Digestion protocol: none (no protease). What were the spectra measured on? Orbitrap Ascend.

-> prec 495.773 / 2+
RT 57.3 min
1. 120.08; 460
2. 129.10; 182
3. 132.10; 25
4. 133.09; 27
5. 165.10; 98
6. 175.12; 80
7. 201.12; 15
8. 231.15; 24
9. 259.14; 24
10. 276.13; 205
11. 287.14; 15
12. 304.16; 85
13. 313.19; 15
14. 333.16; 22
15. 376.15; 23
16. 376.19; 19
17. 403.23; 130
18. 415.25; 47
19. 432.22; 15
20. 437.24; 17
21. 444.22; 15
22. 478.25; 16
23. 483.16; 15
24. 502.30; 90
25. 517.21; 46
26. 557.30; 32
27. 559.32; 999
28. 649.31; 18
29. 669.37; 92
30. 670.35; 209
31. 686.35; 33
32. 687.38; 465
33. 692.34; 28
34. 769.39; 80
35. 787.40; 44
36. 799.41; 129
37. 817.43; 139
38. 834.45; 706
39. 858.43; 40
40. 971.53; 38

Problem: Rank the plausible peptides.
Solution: GVFQGVVER
Certainty: near certain

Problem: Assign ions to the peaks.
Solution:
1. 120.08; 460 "immonium F"
2. 129.10; 182 "a2"
3. 132.10; 25 "n/a"
4. 133.09; 27 "n/a"
5. 165.10; 98 "n/a"
6. 175.12; 80 "y1"
7. 201.12; 15 "n/a"
8. 231.15; 24 "n/a"
9. 259.14; 24 "n/a"
10. 276.13; 205 "internal FQ"
11. 287.14; 15 "y2-NH3"
12. 304.16; 85 "b3"
13. 313.19; 15 "n/a"
14. 333.16; 22 "internal FQG"
15. 376.15; 23 "n/a"
16. 376.19; 19 "n/a"
17. 403.23; 130 "y3"
18. 415.25; 47 "n/a"
19. 432.22; 15 "b4"
20. 437.24; 17 "n/a"
21. 444.22; 15 "n/a"
22. 478.25; 16 "n/a"
23. 483.16; 15 "n/a"
24. 502.30; 90 "y4"
25. 517.21; 46 "n/a"
26. 557.30; 32 "n/a"
27. 559.32; 999 "y5"
28. 649.31; 18 "n/a"
29. 669.37; 92 "b7-H2O"
30. 670.35; 209 "b7-NH3"
31. 686.35; 33 "n/a"
32. 687.38; 465 "b7"
33. 692.34; 28 "n/a"
34. 769.39; 80 "n/a"
35. 787.40; 44 "n/a"
36. 799.41; 129 "n/a"
37. 817.43; 139 "y7-NH3"
38. 834.45; 706 "y7"
39. 858.43; 40 "n/a"
40. 971.53; 38 "n/a"

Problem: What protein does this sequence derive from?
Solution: Beta-galactosidase-1-like protein (GLB1L, Q6UWU2), residues 447 to 455.

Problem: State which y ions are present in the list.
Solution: y1, y3, y4, y5 and y7.

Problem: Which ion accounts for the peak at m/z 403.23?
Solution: At m/z 403.23 the ion is y3, which denotes the last 3 residues (VER), charge 1+.